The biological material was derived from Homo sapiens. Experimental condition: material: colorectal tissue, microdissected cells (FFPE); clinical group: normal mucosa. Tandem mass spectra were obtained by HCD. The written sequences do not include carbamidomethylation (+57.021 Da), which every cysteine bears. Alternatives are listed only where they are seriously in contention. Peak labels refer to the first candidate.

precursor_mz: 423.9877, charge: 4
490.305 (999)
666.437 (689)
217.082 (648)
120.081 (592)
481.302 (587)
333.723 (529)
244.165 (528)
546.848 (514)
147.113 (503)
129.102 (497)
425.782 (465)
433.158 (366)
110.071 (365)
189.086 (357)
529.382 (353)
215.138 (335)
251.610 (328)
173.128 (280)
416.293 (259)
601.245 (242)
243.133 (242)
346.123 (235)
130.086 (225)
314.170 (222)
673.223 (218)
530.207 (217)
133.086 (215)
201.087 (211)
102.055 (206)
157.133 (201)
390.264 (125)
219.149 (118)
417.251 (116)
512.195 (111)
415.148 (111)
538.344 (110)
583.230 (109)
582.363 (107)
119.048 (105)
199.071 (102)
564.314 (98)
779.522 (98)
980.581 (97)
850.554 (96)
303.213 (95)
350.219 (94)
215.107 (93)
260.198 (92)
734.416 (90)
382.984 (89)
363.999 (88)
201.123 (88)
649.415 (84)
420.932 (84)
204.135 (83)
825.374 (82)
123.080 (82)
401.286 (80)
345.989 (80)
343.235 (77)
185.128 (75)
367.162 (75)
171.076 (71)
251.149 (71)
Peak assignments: 147.113: y1, 303.213: y2, 416.293: y3, 529.382: y4, 666.437: y5, 333.723: y5^2+, 779.522: y6, 390.264: y6^2+, 850.554: y7, 425.782: y7^2+, 490.305: y8^2+, 546.848: y9^2+, 582.363: y10^2+, 420.932: y11^3+, 217.082: b2, 346.123: b3, 433.158: b4, 530.207: b5, 601.245: b6, 129.102: y1-H2O, 130.086: y1-NH3, 649.415: y5-NH3, 481.302: y8-H2O^2+, 199.071: b2-H2O, 415.148: b4-H2O, 512.195: b5-H2O, 583.230: b6-H2O, 825.374: b8-H2O, 189.086: a2, 157.133: internal AI-CO, 185.128: internal AI, 201.087: internal EA, 215.138: internal IE-CO, 243.133: internal IE, 251.149: internal IH, 314.170: internal AIE, 102.055: E immonium, 110.071: H immonium
Best hit: SEESPAIEAIHLLRK 99%
Species: Homo sapiens